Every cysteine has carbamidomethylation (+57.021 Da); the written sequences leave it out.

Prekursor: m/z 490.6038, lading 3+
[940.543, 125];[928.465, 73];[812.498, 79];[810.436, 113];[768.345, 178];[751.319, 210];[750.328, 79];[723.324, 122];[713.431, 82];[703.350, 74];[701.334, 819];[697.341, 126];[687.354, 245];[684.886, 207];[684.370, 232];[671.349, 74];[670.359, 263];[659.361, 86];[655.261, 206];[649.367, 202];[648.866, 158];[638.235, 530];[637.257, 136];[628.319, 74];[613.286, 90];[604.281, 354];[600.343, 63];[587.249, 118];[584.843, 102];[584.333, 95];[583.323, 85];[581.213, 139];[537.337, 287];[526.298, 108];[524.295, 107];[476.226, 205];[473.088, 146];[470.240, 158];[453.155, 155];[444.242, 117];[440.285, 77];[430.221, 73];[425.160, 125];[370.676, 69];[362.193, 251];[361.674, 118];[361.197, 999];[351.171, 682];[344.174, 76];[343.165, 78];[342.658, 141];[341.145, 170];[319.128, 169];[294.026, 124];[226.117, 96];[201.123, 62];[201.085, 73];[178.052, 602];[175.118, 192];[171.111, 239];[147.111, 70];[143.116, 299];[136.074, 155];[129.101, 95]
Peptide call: NRPGVYISLSAHR - 99%
Modifications: none | Mass error: -0.2 ppm | Bond coverage: 6 of 12 | Protein match: Brain-specific serine protease 4 (PRSS22, Q9GZN4) | Protein positions: 270-282 | Species: Homo sapiens | Precursor neutral mass: 1468.790 Da
Ion assignments:
[940.543, 125] [n/a];[928.465, 73] [n/a];[812.498, 79] [n/a];[810.436, 113] [n/a];[768.345, 178] [n/a];[751.319, 210] [n/a];[750.328, 79] [n/a];[723.324, 122] [n/a];[713.431, 82] [n/a];[703.350, 74] [n/a];[701.334, 819] [n/a];[697.341, 126] [n/a];[687.354, 245] [b6];[684.886, 207] [n/a];[684.370, 232] [n/a];[671.349, 74] [n/a];[670.359, 263] [y6];[659.361, 86] [a6];[655.261, 206] [n/a];[649.367, 202] [n/a];[648.866, 158] [n/a];[638.235, 530] [n/a];[637.257, 136] [n/a];[628.319, 74] [n/a];[613.286, 90] [n/a];[604.281, 354] [n/a];[600.343, 63] [n/a];[587.249, 118] [n/a];[584.843, 102] [n/a];[584.333, 95] [n/a];[583.323, 85] [y5];[581.213, 139] [n/a];[537.337, 287] [n/a];[526.298, 108] [n/a];[524.295, 107] [b5];[476.226, 205] [n/a];[473.088, 146] [n/a];[470.240, 158] [y4];[453.155, 155] [n/a];[444.242, 117] [b8++];[440.285, 77] [n/a];[430.221, 73] [n/a];[425.160, 125] [n/a];[370.676, 69] [n/a];[362.193, 251] [n/a];[361.674, 118] [n/a];[361.197, 999] [n/a];[351.171, 682] [b3-NH3];[344.174, 76] [b6++];[343.165, 78] [n/a];[342.658, 141] [n/a];[341.145, 170] [n/a];[319.128, 169] [n/a];[294.026, 124] [n/a];[226.117, 96] [n/a];[201.123, 62] [n/a];[201.085, 73] [n/a];[178.052, 602] [n/a];[175.118, 192] [y1];[171.111, 239] [n/a];[147.111, 70] [n/a];[143.116, 299] [n/a];[136.074, 155] [Y immonium];[129.101, 95] [n/a]

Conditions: Species: Homo sapiens. Protease used: trypsin. Fragmentation by HCD; spectra measured on Orbitrap Eclipse.